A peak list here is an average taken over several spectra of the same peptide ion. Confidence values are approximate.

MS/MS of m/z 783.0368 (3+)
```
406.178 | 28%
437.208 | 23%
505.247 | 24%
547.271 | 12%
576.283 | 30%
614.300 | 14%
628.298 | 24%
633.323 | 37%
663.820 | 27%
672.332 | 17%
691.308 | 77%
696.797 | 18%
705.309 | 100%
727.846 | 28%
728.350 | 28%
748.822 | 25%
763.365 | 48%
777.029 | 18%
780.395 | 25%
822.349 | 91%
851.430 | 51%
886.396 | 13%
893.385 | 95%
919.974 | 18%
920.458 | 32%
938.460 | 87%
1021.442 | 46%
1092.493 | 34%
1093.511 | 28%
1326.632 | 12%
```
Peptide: EHGLPVFASPGYAQAMDAVC(cam)AR
Posterior probability: 99%
Mods: carbamidomethylation on C20
Chemical formula: C102H155N29O31S2
Explained intensity: 89%
Cleavages seen: 13 of 21
Order taken from the database: E1-L4, P5-V6, P10-Y12, C20-R22
Peak labels: 406.178 = y3; 505.247 = y4; 576.283 = y5; 691.308 = y6; 822.349 = y7; 893.385 = y8; 1021.442 = y9; 705.309 = y13²⁺; 748.822 = y14²⁺; 437.208 = b4; 633.323 = b6; 780.395 = b7; 851.430 = b8; 938.460 = b9; 628.298 = b12²⁺; 1326.632 = b13; 663.820 = b13²⁺; 727.846 = b14²⁺; 763.365 = b15²⁺; 886.396 = b17²⁺; 696.797 = y13-NH3²⁺; 920.458 = b9-H2O; 777.029 = prec-H2O³⁺; 728.350 = b14²⁺+i

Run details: This one is from Zea mays. Peptides were fragmented with CID.